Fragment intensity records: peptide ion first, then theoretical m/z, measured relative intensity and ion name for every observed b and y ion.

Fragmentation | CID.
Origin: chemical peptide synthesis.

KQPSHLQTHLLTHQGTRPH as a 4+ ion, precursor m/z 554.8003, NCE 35
156.077	1	y1+
170.764	1	y4+++
189.771	1	y5+++
205.119	1	y3++
221.126	1	b4++
231.134	1	b6+++
253.130	3	y2+
255.643	1	y4++
257.161	3	b2+
273.821	1	b7+++
278.144	1	y7+++
284.154	1	y5++
289.656	1	b5++
307.503	1	b8+++
311.827	1	y8+++
346.198	2	b6++
348.183	4	y6++
349.521	1	y9+++
353.189	2	b9+++
354.214	3	b3+
387.216	2	y10+++
390.884	2	b10+++
409.231	2	y3+
410.227	3	b7++
416.712	6	y7++
441.246	1	b4+
460.751	3	b8++
466.585	4	y12+++
467.236	5	y8++
509.271	9	y13+++
510.278	7	y4+
523.778	11	y9++
529.281	7	b9++
546.966	16	y14+++
567.300	17	y5+
569.641	4	b15+++
578.305	9	b5+
580.320	7	y10++
592.652	10	y15+++
603.324	3	b16+++
621.663	5	y16+++
642.365	8	b11++
648.850	15	y11++
654.013	100	y17+++
687.708	4	b18+++
691.389	64	b6+
692.888	6	b12++
695.358	11	y6+
696.700	15	y18+++
699.373	12	y12++
761.418	12	b13++
763.403	9	y13++
819.447	4	b7+
819.945	4	y14++
825.447	1	b14++
832.417	2	y7+
888.474	1	y15++
904.482	1	b16++
920.495	1	b8+
931.990	1	y16++
933.465	3	y8+
980.517	2	y17++
982.532	1	b17++
1046.549	1	y9+
1057.554	1	b9+
1159.633	1	y10+
1170.638	1	b10+
1283.722	1	b11+
1296.692	1	y11+

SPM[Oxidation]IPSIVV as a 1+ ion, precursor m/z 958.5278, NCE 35
330.239	3	y3+
332.127	6	b3+
417.271	11	y4+
445.212	34	b4+
514.324	70	y5+
542.264	6	b5+
627.408	11	y6+
629.296	8	b6+
742.380	78	b7+
774.443	5	y7+
841.449	100	b8+
871.496	2	y8+

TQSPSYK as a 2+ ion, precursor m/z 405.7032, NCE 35
147.113	2	y1+
230.114	41	b2+
291.150	1	y5++
310.176	2	y2+
317.146	4	b3+
355.179	3	y6++
397.208	62	y3+
414.198	1	b4+
494.261	11	y4+
501.230	1	b5+
581.293	100	y5+
664.294	3	b6+
709.352	2	y6+